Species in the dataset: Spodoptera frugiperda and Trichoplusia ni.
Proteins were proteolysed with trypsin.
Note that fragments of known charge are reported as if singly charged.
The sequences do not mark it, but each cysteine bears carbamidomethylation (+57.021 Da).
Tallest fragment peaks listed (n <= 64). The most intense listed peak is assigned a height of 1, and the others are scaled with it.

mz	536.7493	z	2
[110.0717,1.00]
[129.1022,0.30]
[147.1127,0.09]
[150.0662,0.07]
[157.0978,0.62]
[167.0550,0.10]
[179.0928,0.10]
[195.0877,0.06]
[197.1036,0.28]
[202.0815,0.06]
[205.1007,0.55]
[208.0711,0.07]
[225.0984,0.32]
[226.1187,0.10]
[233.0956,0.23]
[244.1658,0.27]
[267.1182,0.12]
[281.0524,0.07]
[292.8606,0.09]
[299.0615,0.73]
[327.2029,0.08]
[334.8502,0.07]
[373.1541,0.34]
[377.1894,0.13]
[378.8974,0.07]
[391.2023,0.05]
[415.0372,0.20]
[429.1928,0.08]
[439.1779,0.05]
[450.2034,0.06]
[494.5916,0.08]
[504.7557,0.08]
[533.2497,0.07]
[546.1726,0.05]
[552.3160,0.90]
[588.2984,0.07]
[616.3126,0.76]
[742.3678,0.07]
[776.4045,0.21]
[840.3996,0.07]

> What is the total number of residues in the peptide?
Residue count: 9.

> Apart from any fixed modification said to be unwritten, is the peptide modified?
Yes, modified as follows: oxidation on M7.

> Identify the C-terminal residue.
The residue is lysine (K).

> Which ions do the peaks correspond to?
- imm(H), 110.0717
- y1-H2O, 129.1022
- y1, 147.1127
- a2, 205.1007
- b2, 233.0956
- y2, 244.1658
- y3-CH4SO, 327.2029
- internal PQM(+15.99), 373.1541
- y6^2, 377.1894
- y3, 391.2023
- b4-H2O, 439.1779
- y5-CH4SO, 552.3160
- y5, 616.3126
- y7-CH4SO, 776.4045
- y7, 840.3996

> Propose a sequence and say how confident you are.
  TMSHPQM(+15.99)PK [0.99]

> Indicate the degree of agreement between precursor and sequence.
Compared with the calculated m/z (536.7493), the error amounts to -0.1 ppm.

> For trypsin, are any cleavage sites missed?
No missed sites.